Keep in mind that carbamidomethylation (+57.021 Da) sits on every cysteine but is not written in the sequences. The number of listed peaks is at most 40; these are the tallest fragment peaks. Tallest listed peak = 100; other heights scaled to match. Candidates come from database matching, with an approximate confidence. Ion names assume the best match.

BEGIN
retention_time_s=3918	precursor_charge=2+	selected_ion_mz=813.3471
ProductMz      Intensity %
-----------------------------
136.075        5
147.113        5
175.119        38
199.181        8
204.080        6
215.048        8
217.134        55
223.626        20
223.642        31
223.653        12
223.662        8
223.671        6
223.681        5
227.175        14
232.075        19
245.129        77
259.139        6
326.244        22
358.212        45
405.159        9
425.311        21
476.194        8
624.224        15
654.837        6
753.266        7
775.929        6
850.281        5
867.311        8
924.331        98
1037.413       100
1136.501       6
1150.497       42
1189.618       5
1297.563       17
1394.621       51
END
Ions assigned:
175.119 y1
624.224 y4
753.266 y5
867.311 y6
924.331 y7
1037.413 y8
1150.497 y9
1297.563 y10
1394.621 y11
232.075 b2
476.194 b4
850.281 y6-NH3
204.080 a2
199.181 internal-IL-CO
217.134 internal-PF-CO
227.175 internal-IL
245.129 internal-PF
358.212 internal-PFI
405.159 internal-CPF
Hits:
- ACPFILGNECCER: 99%
PTMs: only the fixed ones
Chemical formula: C66H104N20O22S3
Calculated mass: 1624.6796 Da
Backbone bonds with an ion: 9 of 12
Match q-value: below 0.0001
Observed mass: 1624.680 Da

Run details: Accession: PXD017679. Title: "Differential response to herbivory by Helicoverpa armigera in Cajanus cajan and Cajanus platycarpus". Sampled organism(s): Cajanus cajan. Protein digestion was performed with trypsin. Note that the instrument was Q Exactive HF.